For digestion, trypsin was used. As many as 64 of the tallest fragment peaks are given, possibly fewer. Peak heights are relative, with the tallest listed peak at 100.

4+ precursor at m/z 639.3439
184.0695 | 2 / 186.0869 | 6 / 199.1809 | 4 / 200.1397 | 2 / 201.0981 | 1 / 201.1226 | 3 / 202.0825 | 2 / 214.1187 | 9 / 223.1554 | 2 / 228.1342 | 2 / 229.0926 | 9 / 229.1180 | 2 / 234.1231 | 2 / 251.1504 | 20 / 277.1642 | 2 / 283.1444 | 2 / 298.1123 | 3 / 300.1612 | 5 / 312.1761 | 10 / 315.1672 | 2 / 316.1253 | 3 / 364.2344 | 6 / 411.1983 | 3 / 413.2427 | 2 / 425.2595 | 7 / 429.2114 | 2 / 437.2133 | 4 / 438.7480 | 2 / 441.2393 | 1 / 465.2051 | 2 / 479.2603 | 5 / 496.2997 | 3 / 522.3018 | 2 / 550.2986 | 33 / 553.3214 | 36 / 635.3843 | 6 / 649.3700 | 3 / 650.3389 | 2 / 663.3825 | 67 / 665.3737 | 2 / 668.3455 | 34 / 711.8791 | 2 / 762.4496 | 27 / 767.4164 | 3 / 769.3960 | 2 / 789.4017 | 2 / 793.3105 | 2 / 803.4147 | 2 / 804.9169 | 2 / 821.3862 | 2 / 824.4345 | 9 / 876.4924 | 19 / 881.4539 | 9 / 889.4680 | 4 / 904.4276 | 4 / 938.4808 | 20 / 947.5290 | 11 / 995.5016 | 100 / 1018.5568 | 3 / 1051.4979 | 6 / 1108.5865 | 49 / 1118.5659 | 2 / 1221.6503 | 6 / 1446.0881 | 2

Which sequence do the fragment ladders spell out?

Neutral mass 2553.346 Da (precursor m/z 639.3439, 4+).

Starting from water plus a proton (19.018), the y series reads from the C-terminus:
y2 312.1761: +293.1583 = a gap that fits H + R (order open)
y3 425.2595: +113.0834 = L/I
y4 496.2997: +71.0402 = A
y5 553.3214: +57.0217 = G
y6 668.3455: +115.0241 = D
y7 767.4164: +99.0709 = V
y8 824.4345: +57.0181 = G
y9 881.4539: +57.0194 = G
y10 938.4808: +57.0269 = G
y11 995.5016: +57.0208 = G
y12 1108.5865: +113.0849 = L/I
Intact peptide (MH+) less the final y ion: 1445.77 = a gap of unknown composition

b series, N-terminal end first, starting from the mass of a proton (1.007):
b2 251.1504: +250.1431 = a gap that fits H + L/I (order open)
b3 364.2344: +113.0840 = L/I
b4 479.2603: +115.0259 = D
b5 550.2986: +71.0383 = A
b6 663.3825: +113.0839 = L/I
b7 762.4496: +99.0671 = V
b8 876.4924: +114.0428 = N
b9 947.5290: +71.0366 = A
b10 1018.5568: +71.0278 = A

Given the precursor mass, the b ion at 1018.5568 and the y ion at 1108.5865 break bonds that are 428.22 apart: a gap of unknown composition

That gives [gap 250.1431]LDALVNAA[gap 428.22]LGGGGVDGAL[gap 293.1583]; these steps do not settle the rest. L stands for leucine or isoleucine, which have the same mass.

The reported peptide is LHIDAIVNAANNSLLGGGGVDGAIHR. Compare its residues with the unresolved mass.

Gap 250.1431 -> LH (250.143)
Gap 428.22 -> NNSL (428.202)
Gap 293.1583 -> HR (293.160)
Its calculated mass is 2553.341 Da, and the precursor gives 2553.346.

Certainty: 99%
Ion assignments: internal NS-H2O (184.0695) | internal NA (186.0869) | internal NN-CO (201.0981) | internal SL (201.1226) | internal NS (202.0825) | internal VN (214.1187) | a2+ (223.1554) | internal LGG (228.1342) | internal NN (229.0926) | internal ID (229.1180) | b2+ (251.1504) | y5++ (277.1642) | internal NNS-H2O (298.1123) | y2+ (312.1761) | internal NSL (315.1672) | internal NNS (316.1253) | b3+ (364.2344) | internal IDAI (413.2427) | y3+ (425.2595) | internal NNSL (429.2114) | internal HIDA (437.2133) | b8++ (438.7480) | b4+ (479.2603) | y4+ (496.2997) | a5+ (522.3018) | b5+ (550.2986) | y5+ (553.3214) | a6+ (635.3843) | y6-H2O+ (650.3389) | b6+ (663.3825) | y6+ (668.3455) | y15++ (711.8791) | b7+ (762.4496) | y7+ (767.4164) | y8+ (824.4345) | b8+ (876.4924) | y9+ (881.4539) | y10+ (938.4808) | b9+ (947.5290) | y11+ (995.5016) | b10+ (1018.5568) | y12+ (1108.5865)